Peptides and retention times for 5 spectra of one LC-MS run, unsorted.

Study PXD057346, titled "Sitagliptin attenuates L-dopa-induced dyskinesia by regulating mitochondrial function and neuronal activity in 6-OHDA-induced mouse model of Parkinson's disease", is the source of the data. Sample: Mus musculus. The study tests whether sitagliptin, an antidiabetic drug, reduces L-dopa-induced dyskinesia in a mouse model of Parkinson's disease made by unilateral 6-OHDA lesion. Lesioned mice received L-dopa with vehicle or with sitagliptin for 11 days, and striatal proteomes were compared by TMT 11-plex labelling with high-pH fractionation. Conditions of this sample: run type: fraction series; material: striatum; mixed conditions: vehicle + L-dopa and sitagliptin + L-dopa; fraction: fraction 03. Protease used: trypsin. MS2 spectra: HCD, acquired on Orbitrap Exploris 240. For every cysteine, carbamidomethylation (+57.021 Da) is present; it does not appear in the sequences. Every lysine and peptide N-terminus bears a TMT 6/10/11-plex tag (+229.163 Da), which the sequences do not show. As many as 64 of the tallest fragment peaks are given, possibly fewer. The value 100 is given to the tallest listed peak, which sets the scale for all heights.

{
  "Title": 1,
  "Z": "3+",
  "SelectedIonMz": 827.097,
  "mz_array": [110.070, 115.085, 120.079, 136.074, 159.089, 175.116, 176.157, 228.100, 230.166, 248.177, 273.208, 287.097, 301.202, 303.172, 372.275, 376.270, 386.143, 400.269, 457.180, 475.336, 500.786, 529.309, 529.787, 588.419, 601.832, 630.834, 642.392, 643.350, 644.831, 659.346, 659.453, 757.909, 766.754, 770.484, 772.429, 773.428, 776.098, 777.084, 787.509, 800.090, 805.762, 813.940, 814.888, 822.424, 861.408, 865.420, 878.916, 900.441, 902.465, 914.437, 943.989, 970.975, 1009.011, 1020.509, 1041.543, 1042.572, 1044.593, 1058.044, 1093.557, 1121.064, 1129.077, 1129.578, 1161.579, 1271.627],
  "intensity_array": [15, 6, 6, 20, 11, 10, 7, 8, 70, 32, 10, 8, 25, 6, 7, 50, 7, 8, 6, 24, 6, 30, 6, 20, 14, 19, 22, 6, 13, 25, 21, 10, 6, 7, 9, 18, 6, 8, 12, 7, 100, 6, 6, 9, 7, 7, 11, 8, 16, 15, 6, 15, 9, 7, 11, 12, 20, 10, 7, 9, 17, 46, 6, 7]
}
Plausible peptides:
#1 AVELMERTEM(ox)PCQALVK: 99%
Labelled peaks:
p-CH4SO³⁺: 805.762
tag ion: 230.166
y1: 376.270
b3: 529.309
b1: 301.202
y2: 475.336
b4: 642.392
y4: 659.453
y7: 1044.593
y3: 588.419
b5: 773.428
b6: 902.465
b9²⁺: 644.831
y5: 787.509
b7-NH3: 1041.543
a1: 273.208
b2: 400.269
b9-NH3: 1271.627
a2: 372.275
internal PCQ: 386.143
y5-NH3: 770.484
internal PCQA: 457.180
b7²⁺: 529.787
Recorded at 65.8 min

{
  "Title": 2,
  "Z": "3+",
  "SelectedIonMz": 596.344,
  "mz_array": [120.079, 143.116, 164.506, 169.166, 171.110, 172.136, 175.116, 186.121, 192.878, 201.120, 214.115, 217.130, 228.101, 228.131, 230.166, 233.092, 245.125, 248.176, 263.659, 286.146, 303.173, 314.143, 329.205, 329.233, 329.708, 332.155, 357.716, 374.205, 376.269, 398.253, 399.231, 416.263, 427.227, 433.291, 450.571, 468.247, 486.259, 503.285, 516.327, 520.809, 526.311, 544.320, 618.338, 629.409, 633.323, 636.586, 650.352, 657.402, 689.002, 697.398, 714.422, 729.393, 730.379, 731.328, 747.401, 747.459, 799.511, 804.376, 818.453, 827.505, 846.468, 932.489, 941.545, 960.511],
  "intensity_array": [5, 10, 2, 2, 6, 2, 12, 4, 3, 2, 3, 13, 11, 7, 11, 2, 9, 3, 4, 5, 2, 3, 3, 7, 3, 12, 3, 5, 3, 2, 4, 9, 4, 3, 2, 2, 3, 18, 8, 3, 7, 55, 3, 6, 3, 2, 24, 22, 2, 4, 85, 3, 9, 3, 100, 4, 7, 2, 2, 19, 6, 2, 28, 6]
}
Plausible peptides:
#1 VSQLGLNVPFSLQR: 99%
Labelled peaks:
y6: 747.401
b5: 714.422
b3: 544.320
b7: 941.545
y5: 650.352
b4: 657.402
b6: 827.505
y4: 503.285
internal PF-CO: 217.130
internal PFS: 332.155
y1: 175.116
tag ion: 230.166
internal LG-CO: 143.116
b2: 416.263
internal PF: 245.125
y6-NH3: 730.379
a3: 516.327
a6: 799.511
b1: 329.233
internal LN: 228.131
b3-H2O: 526.311
internal LG: 171.110
y7: 846.468
a4: 629.409
y8: 960.511
y6²⁺: 374.205
y2-NH3: 286.146
F immonium: 120.079
internal NV-CO: 186.121
y3-NH3: 399.231
b5-NH3: 697.398
y4-NH3: 486.259
internal PFS-H2O: 314.143
y5-NH3: 633.323
y6-H2O: 729.393
internal NV: 214.115
b2-H2O: 398.253
y2: 303.173
internal SL: 201.120
Recorded at 92.0 min

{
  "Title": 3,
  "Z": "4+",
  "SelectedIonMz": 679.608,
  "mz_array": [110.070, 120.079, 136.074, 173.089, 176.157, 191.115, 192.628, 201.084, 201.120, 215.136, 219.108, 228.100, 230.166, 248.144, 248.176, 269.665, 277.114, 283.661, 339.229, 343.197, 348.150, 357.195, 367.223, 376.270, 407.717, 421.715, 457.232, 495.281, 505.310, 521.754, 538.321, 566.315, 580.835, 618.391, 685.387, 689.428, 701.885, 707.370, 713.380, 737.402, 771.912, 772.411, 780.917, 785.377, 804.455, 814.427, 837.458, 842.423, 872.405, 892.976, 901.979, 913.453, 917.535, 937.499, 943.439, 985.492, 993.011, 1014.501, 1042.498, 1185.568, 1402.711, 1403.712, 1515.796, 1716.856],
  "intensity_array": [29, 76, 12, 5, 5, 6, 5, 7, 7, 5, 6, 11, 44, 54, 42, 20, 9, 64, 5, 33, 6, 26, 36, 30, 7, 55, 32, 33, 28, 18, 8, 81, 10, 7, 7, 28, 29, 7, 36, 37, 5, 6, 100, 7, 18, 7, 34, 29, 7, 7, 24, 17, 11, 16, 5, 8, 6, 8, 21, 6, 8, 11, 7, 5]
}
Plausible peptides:
#1 HQAFEAELSANQSRIDALEK: 99%
Labelled peaks:
y12²⁺: 780.917
b3: 566.315
F immonium: 120.079
b3²⁺: 283.661
b5²⁺: 421.715
b2²⁺: 248.144
tag ion: 230.166
y11²⁺: 737.402
b1: 367.223
b4: 713.380
y13²⁺: 837.458
b2: 495.281
b6²⁺: 457.232
y1: 376.270
H immonium: 110.070
y10²⁺: 701.885
b5: 842.423
y2: 505.310
y4: 689.428
b4²⁺: 357.195
y14²⁺: 901.979
b7: 1042.498
y5: 804.455
b7²⁺: 521.754
b6: 913.453
y15²⁺: 937.499
y6: 917.535
y8²⁺: 580.835
internal FE: 277.114
a7: 1014.501
a3: 538.321
a5: 814.427
internal LS: 201.120
internal EA: 201.084
y14-H2O²⁺: 892.976
a4: 685.387
y3: 618.391
internal AF: 219.108
internal AF-CO: 191.115
y12-NH3²⁺: 772.411
internal AFE: 348.150
y16-H2O²⁺: 993.011
y12-H2O²⁺: 771.912
a1: 339.229
internal EA-CO: 173.089
Recorded at 57.1 min

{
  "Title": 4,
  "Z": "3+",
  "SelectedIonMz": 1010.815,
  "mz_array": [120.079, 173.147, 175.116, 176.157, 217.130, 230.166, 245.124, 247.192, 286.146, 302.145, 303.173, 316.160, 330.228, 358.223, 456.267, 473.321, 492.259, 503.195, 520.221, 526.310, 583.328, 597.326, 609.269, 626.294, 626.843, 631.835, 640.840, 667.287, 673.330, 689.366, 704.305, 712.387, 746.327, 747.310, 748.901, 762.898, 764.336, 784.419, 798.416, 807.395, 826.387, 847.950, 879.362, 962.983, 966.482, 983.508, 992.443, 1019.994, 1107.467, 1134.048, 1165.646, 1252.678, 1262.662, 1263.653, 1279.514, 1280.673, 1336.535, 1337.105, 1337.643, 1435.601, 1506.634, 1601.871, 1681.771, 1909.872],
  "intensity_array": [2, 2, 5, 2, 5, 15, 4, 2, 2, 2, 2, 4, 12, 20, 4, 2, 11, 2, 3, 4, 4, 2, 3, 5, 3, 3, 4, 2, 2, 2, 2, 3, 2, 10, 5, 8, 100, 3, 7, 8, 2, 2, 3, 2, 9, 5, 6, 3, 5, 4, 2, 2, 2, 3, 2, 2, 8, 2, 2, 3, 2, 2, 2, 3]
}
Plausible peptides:
#1 QPAWRDPLSPFAVGGDDLDPFGCQR: 99%
Labelled peaks:
y6: 764.336
b1: 358.223
tag ion: 230.166
a1: 330.228
b6²⁺: 492.259
y6-NH3: 747.310
b6-NH3: 966.482
b11²⁺: 762.898
y12: 1336.535
b12²⁺: 798.416
y8: 992.443
y1: 175.116
b6: 983.508
internal PAWRD: 626.294
y9: 1107.467
internal PF-CO: 217.130
internal PFA: 316.160
b3: 526.310
b19²⁺: 1134.048
b9²⁺: 640.840
internal PF: 245.124
b17²⁺: 1019.994
y4: 520.221
b4: 712.387
y7: 879.362
y13: 1435.601
b9-NH3: 1263.653
b9-H2O²⁺: 631.835
b13²⁺: 847.950
a9: 1252.678
F immonium: 120.079
y5: 667.287
y24²⁺: 1337.105
b9: 1280.673
y14: 1506.634
y11: 1279.514
y2: 303.173
b9-H2O: 1262.662
y4-NH3: 503.195
b10²⁺: 689.366
internal PFG: 302.145
b8²⁺: 597.326
y2-NH3: 286.146
Recorded at 100.8 min

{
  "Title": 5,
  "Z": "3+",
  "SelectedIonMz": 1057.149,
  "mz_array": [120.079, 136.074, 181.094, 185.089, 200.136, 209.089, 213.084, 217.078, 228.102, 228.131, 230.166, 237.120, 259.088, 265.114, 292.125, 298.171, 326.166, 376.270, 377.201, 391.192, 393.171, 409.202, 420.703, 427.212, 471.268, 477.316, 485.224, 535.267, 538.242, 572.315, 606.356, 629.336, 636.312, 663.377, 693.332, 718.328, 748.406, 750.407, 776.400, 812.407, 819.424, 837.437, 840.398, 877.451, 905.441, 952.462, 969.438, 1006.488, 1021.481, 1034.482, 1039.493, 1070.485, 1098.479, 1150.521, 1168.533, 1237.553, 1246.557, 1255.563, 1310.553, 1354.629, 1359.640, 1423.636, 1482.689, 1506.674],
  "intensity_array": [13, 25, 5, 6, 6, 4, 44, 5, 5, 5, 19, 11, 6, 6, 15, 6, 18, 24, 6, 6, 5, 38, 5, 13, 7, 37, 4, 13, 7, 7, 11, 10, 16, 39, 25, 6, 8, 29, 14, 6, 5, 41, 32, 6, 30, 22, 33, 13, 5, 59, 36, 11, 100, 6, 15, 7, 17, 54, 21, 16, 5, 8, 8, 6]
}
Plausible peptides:
#1 M(ox)SATGFEEPDLTYQVSESDSSGETK: 99%
Labelled peaks:
b8: 1098.479
b8-CH4SO: 1034.482
y10: 1255.563
internal PD: 213.084
y6: 837.437
y4: 663.377
y2: 477.316
y8: 1039.493
b7: 969.438
b6: 840.398
b7-CH4SO: 905.441
y5: 750.407
Y immonium: 136.074
b5: 693.332
y1: 376.270
y7: 952.462
b10: 1310.553
tag ion: 230.166
internal PDL: 326.166
b10-CH4SO: 1246.557
y11: 1354.629
b4: 636.312
internal YQ: 292.125
y9: 1168.533
b6-CH4SO: 776.400
b3: 535.267
F immonium: 120.079
internal PDLT: 427.212
internal TY-CO: 237.120
a8: 1070.485
y3: 606.356
b5-CH4SO: 629.336
y12: 1482.689
b11: 1423.636
y10-H2O: 1237.553
b4-CH4SO: 572.315
b3-CH4SO: 471.268
internal YQV: 391.192
b12-H2O: 1506.674
y9-H2O: 1150.521
internal PDLTYQ: 718.328
b1: 377.201
internal QV-CO: 200.136
internal PD-CO: 185.089
internal TY: 265.114
a6: 812.407
internal EE: 259.088
b11-CH4SO: 1359.640
internal SE: 217.078
y8-H2O: 1021.481
internal TYQ: 393.171
internal QV: 228.131
y6-H2O: 819.424
Recorded at 72.7 min